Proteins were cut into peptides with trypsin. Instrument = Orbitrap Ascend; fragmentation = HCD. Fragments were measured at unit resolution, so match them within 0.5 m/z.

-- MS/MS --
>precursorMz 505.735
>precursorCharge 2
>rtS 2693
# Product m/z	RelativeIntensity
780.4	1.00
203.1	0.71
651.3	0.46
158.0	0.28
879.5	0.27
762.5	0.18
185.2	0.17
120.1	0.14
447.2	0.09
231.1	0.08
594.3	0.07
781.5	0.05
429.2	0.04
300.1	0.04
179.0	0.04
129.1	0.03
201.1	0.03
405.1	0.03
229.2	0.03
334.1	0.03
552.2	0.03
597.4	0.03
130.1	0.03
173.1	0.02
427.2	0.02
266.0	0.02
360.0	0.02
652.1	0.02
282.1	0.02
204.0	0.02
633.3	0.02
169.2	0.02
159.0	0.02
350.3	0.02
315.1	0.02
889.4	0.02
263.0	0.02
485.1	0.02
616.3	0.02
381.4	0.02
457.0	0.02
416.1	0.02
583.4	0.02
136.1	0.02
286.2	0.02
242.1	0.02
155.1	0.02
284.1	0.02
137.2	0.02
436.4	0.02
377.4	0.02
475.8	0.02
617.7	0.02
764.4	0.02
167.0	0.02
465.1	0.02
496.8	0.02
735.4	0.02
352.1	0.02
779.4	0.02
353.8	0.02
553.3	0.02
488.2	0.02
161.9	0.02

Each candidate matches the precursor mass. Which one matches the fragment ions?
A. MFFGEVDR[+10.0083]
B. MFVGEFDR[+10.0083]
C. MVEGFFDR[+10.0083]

Option: C; peptide: MVEGFFDR[+10.0083].

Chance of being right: 99%
Fragment annotation: 185.2 y1+ | 300.1 y2+ | 447.2 y3+ | 594.3 y4+ | 651.3 y5+ | 780.4 y6+ | 879.5 y7+ | 231.1 b2+ | 282.1 y2-H2O+ | 429.2 y3-H2O+ | 762.5 y6-H2O+ | 203.1 a2+ | 120.1 immonium F | 781.5 y6+ iso1